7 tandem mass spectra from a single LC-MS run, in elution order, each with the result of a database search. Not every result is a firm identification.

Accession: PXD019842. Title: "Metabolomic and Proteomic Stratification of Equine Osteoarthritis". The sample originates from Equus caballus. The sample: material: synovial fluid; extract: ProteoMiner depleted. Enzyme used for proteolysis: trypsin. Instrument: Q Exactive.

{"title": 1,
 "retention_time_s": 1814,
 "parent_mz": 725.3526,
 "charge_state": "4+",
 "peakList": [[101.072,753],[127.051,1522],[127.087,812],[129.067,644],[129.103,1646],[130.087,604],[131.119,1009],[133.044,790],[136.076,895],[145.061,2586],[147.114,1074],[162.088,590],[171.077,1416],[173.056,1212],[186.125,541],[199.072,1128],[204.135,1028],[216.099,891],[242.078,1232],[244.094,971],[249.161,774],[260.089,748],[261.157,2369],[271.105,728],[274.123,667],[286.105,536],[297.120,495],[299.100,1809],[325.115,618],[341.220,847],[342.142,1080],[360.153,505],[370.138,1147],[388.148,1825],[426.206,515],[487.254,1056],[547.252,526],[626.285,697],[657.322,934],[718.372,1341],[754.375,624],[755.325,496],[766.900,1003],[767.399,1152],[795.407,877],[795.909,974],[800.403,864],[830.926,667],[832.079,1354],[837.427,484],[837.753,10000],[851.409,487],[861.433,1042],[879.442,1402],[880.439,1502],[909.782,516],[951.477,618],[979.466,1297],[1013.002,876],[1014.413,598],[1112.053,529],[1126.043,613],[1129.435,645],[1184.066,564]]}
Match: GDSGAP[+15.9949]GERGPP[+15.9949]GAAGPP[+15.9949]GLRGGAGPP[+15.9949]GPEGGK
Conf.: outside chance
Assigned peaks: 101.072 -> GA-CO internal, 129.067 -> GA internal, 129.103 -> y1-H2O, 130.087 -> y1-NH3, 145.061 -> a2, 147.114 -> y1, 171.077 -> P[+15.9949]G internal, 173.056 -> b2, 186.125 -> y2-H2O, 204.135 -> y2, 216.099 -> SGA internal, 242.078 -> b3-H2O, 244.094 -> EGG internal, 260.089 -> b3, 261.157 -> y3, 299.100 -> b4-H2O, 360.153 -> a5, 370.138 -> b5-H2O, 388.148 -> b5, 487.254 -> y5, 657.322 -> y7, 718.372 -> y16²⁺, 754.375 -> y8, 766.900 -> y17²⁺, 767.399 -> y17²⁺ iso1, 795.407 -> y18²⁺, 795.909 -> y18²⁺ iso1, 830.926 -> y19²⁺, 837.753 -> y28³⁺, 861.433 -> y29³⁺, 880.439 -> y30³⁺, 951.477 -> y22²⁺

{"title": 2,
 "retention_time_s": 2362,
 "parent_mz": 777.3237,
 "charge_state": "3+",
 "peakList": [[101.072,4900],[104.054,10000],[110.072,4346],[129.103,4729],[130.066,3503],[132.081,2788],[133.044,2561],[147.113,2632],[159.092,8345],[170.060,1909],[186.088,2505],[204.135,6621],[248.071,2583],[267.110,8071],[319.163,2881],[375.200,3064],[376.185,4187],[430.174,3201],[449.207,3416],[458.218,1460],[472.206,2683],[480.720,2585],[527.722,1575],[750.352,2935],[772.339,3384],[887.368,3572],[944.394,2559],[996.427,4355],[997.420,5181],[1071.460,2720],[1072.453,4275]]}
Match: WDRQGENGQMMSC[+57.0215]TC[+57.0215]LGN[+0.9840]GK
Conf.: favoured
Next best: WDRQGEN[+0.9840]GQMMSC[+57.0215]TC[+57.0215]LGNGK (outside chance)
These differ only in where the modification sits.
Species: Equus caballus
Assigned peaks (best match): 101.072 -> immonium Q, 104.054 -> immonium M, 129.103 -> y1-H2O, 133.044 -> immonium C(cam), 147.113 -> y1, 159.092 -> immonium W, 186.088 -> QG internal, 204.135 -> y2, 248.071 -> SC[+57.0215] internal, 319.163 -> y3, 376.185 -> y4, 458.218 -> b3, 472.206 -> b8²⁺, 527.722 -> b9-NH3²⁺, 750.352 -> y7, 772.339 -> b6, 997.420 -> y9, 1071.460 -> b9, 1072.453 -> y19²⁺

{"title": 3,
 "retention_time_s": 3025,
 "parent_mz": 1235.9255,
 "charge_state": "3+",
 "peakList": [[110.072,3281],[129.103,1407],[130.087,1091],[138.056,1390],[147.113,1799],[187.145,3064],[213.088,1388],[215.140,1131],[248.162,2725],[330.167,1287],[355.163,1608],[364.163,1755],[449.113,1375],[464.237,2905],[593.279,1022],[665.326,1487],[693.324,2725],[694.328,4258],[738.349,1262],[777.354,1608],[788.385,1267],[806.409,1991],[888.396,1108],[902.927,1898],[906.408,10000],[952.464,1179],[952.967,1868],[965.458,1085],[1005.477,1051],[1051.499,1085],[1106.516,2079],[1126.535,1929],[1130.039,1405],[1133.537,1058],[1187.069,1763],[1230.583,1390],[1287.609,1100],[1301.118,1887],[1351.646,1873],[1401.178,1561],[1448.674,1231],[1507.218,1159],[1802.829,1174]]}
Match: TLDPEHLGQN[+0.9840]GVQREEVPAADLSDQVPDTESETK
Conf.: probable
Error: +6.9 ppm
Share of listed intensity explained: 73%
Cleavages seen: 16 of 33
Species: Equus caballus
Assigned peaks: 110.072 -> immonium H, 129.103 -> y1-H2O, 130.087 -> y1-NH3, 147.113 -> y1, 187.145 -> a2, 213.088 -> DP internal, 215.140 -> b2, 248.162 -> y2, 330.167 -> b3, 355.163 -> PAAD internal, 364.163 -> PEH internal, 464.237 -> y4, 593.279 -> y5, 665.326 -> a6, 693.324 -> b6, 694.328 -> y6, 806.409 -> b7, 888.396 -> y8-H2O, 902.927 -> b16²⁺, 906.408 -> y8, 952.464 -> b17²⁺, 952.967 -> b17²⁺ iso1, 1005.477 -> y9, 1106.516 -> b10, 1133.537 -> y10, 1448.674 -> y13, 1507.218 -> y28²⁺, 1802.829 -> y17

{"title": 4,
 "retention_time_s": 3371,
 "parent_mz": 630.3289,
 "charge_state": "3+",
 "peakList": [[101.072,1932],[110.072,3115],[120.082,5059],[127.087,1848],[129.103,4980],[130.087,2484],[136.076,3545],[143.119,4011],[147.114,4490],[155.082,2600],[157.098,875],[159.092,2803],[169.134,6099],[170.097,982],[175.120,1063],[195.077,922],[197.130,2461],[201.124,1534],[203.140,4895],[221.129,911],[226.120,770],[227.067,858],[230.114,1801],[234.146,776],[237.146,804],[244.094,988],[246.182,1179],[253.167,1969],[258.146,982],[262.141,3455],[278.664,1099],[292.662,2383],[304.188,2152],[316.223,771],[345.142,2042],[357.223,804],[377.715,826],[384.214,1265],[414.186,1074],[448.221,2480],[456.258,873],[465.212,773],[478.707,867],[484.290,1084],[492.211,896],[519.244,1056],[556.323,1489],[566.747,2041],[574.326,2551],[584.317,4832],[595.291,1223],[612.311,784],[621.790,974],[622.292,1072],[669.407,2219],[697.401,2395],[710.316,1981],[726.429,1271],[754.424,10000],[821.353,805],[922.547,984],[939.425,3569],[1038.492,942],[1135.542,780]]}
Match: [+57.0215]-LREQLGPVTQDFWDK
Conf.: uncertain
Next best: LRE[+57.0215]QLGPVTQDFWDK (outside chance)
These differ only in where the modification sits.
Assigned peaks (best match): 101.072 -> immonium Q, 120.082 -> immonium F, 127.087 -> GP-CO internal, 129.103 -> y1-H2O, 130.087 -> y1-NH3, 143.119 -> a1, 147.114 -> y1, 155.082 -> GP internal, 159.092 -> immonium W, 169.134 -> PV-CO internal, 197.130 -> PV internal, 201.124 -> VT internal, 230.114 -> TQ internal, 244.094 -> QD internal, 262.141 -> y2, 292.662 -> b4²⁺, 345.142 -> TQD internal, 377.715 -> b6²⁺, 448.221 -> y3, 456.258 -> b3, 492.211 -> TQDF internal, 556.323 -> a4, 584.317 -> b4, 595.291 -> y4, 669.407 -> a5, 697.401 -> b5, 710.316 -> y5, 726.429 -> a6, 754.424 -> b6, 821.353 -> y6-NH3, 939.425 -> y7, 1038.492 -> y8, 1135.542 -> y9

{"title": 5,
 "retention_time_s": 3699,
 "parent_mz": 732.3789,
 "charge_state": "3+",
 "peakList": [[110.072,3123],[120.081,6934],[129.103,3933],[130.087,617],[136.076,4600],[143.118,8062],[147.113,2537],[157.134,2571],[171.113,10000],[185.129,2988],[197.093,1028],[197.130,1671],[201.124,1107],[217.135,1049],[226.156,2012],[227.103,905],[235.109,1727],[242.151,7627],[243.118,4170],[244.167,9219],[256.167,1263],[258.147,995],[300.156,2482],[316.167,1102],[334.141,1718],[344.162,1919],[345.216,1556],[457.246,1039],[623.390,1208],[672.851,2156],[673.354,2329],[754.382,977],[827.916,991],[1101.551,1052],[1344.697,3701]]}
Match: AVALADFYPFGAERGDAVTPK
Conf.: probable
Error: +4.1 ppm
Share of listed intensity explained: 79%
Cleavages seen: 8 of 20
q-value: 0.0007
Species: Equus caballus
Termini: one end was not made by the enzyme
Assigned peaks: 120.081 -> immonium F, 129.103 -> y1-H2O, 130.087 -> y1-NH3, 136.076 -> immonium Y, 143.118 -> a2, 147.113 -> y1, 157.134 -> AL-CO internal, 171.113 -> b2, 185.129 -> AL internal, 201.124 -> VT internal, 226.156 -> y2-H2O, 242.151 -> b3, 244.167 -> y2, 256.167 -> ALA internal, 300.156 -> LAD internal, 334.141 -> ADF internal, 345.216 -> y3, 672.851 -> y13²⁺, 673.354 -> y13²⁺ iso1, 754.382 -> y14²⁺, 827.916 -> y15²⁺, 1344.697 -> y13

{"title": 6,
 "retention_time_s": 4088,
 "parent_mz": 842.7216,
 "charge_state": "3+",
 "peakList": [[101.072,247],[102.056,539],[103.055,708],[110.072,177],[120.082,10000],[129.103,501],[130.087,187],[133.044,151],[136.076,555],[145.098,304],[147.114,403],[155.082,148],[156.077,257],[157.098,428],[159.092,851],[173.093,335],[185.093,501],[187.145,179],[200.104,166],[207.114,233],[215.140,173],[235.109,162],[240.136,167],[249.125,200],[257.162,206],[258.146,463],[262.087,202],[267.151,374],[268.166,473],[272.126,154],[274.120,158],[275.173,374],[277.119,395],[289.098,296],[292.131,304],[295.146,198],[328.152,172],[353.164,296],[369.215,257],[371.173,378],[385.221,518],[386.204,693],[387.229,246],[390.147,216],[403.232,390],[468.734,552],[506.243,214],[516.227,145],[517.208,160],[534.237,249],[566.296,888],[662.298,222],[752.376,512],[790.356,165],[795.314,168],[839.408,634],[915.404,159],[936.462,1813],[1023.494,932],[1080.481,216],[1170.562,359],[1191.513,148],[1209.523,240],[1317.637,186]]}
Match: ATLTC[+57.0215]QGSNFEFFSPSWYQQK
Conf.: secure
Error: +4.3 ppm
Share of listed intensity explained: 93%
Cleavages seen: 13 of 20
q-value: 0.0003
Species: Equus caballus
Assigned peaks: 101.072 -> immonium Q, 102.056 -> immonium E, 120.082 -> immonium F, 129.103 -> y1-H2O, 130.087 -> y1-NH3, 133.044 -> immonium C(cam), 136.076 -> immonium Y, 145.098 -> a2, 147.114 -> y1, 155.082 -> b2-H2O, 157.098 -> SP-CO internal, 159.092 -> immonium W, 173.093 -> b2, 185.093 -> SP internal, 187.145 -> TL-CO internal, 207.114 -> FS-CO internal, 215.140 -> TL internal, 235.109 -> FS internal, 249.125 -> FE-CO internal, 257.162 -> y2-H2O, 258.146 -> y2-NH3, 262.087 -> TC[+57.0215] internal, 267.151 -> FF-CO internal, 268.166 -> b3-H2O, 272.126 -> SPS internal, 274.120 -> SW internal, 275.173 -> y2, 277.119 -> FE internal, 289.098 -> C[+57.0215]Q internal, 292.131 -> YQ internal, 295.146 -> FF internal, 353.164 -> PSW-H2O internal, 369.215 -> b4-H2O, 371.173 -> PSW internal, 385.221 -> y3-H2O, 386.204 -> y3-NH3, 387.229 -> b4, 390.147 -> TC[+57.0215]Q internal, 403.232 -> y3, 468.734 -> y7²⁺, 534.237 -> PSWY internal, 566.296 -> y4, 662.298 -> PSWYQ internal, 752.376 -> y5, 790.356 -> PSWYQQ internal, 839.408 -> y6, 915.404 -> b9-H2O, 936.462 -> y7, 1023.494 -> y8, 1080.481 -> b10, 1170.562 -> y9, 1191.513 -> b11-H2O, 1209.523 -> b11, 1317.637 -> y10

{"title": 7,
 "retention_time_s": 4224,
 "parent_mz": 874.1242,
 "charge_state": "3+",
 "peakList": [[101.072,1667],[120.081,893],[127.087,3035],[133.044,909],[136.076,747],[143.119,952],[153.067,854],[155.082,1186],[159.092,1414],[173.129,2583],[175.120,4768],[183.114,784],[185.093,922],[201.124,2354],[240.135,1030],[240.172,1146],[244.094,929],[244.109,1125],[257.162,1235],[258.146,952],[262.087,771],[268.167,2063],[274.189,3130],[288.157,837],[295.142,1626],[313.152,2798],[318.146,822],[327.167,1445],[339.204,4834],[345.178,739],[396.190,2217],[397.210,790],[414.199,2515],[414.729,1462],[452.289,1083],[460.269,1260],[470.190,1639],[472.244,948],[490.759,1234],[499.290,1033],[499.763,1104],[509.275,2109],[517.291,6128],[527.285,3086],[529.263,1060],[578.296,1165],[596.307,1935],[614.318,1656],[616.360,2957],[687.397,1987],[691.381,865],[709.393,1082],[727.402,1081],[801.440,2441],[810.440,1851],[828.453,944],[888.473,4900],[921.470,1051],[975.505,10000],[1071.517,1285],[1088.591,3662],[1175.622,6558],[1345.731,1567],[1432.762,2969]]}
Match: PSQTLSLTC[+57.0215]TVSGLSLSSNAVGWVR
Conf.: secure
Error: +6.9 ppm
Share of listed intensity explained: 75%
Cleavages seen: 20 of 24
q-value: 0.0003
Species: Equus caballus
Assigned peaks: 101.072 -> immonium Q, 133.044 -> immonium C(cam), 159.092 -> immonium W, 173.129 -> LS-CO internal, 175.120 -> y1, 183.114 -> LS-H2O internal, 185.093 -> b2, 201.124 -> LS internal, 240.135 -> SGL-H2O internal, 244.109 -> GW internal, 257.162 -> y2-NH3, 258.146 -> SGL internal, 262.087 -> TC[+57.0215] internal, 274.189 -> y2, 288.157 -> TVS internal, 295.142 -> b3-H2O, 313.152 -> b3, 345.178 -> TVSG internal, 396.190 -> b4-H2O, 414.199 -> b4, 460.269 -> y3, 499.290 -> a5, 509.275 -> b5-H2O, 517.291 -> y4, 527.285 -> b5, 596.307 -> b6-H2O, 614.318 -> b6, 616.360 -> y5, 687.397 -> y6, 709.393 -> b7-H2O, 727.402 -> b7, 801.440 -> y7, 810.440 -> b8-H2O, 828.453 -> b8, 888.473 -> y8, 975.505 -> y9, 1071.517 -> b10-H2O, 1088.591 -> y10, 1175.622 -> y11, 1345.731 -> y13, 1432.762 -> y14